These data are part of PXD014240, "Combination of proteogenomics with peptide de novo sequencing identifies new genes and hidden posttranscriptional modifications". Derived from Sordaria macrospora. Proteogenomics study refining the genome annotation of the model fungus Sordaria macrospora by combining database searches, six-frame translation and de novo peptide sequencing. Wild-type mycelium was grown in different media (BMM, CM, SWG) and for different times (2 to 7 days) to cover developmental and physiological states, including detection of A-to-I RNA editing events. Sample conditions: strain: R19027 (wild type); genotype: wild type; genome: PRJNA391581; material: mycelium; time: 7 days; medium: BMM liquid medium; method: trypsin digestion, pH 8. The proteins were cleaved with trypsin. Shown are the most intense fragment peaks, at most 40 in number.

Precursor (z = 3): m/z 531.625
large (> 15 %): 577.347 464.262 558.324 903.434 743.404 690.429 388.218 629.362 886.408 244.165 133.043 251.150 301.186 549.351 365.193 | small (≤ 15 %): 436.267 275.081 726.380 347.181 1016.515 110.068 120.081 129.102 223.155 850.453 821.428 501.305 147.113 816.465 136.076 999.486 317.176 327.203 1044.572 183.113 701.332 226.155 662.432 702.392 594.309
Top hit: HLNVLIC[+57.0215]NAGISGPK
Conf.: very high
Modifications: carbamidomethylation on C7
Protein match: Uncharacterized protein (SMACR_08508, A0A8S8ZRS7)
Protein's organism: Sordaria macrospora
Precursor neutral mass: 1591.853 Da
Residues the ladder does not order: H1-L2
Fragment assignments: 129.102 [y1-18]; 133.043 [Imm-C(cam)]; 147.113 [y1]; 223.155 [a2]; 226.155 [y2-18]; 244.165 [y2]; 251.150 [b2]; 275.081 [internal C[+57.0215]N]; 301.186 [y3]; 327.203 [internal LNV]; 347.181 [b3-18]; 365.193 [b3]; 388.218 [y4]; 436.267 [a4]; 464.262 [b4]; 501.305 [y5]; 549.351 [a5]; 558.324 [y6]; 577.347 [b5]; 629.362 [y7]; 662.432 [a6]; 690.429 [b6]; 726.380 [y8-17]; 743.404 [y8]; 850.453 [b7]; 886.408 [y9-17]; 903.434 [y9]; 999.486 [y10-17]; 1016.515 [y10]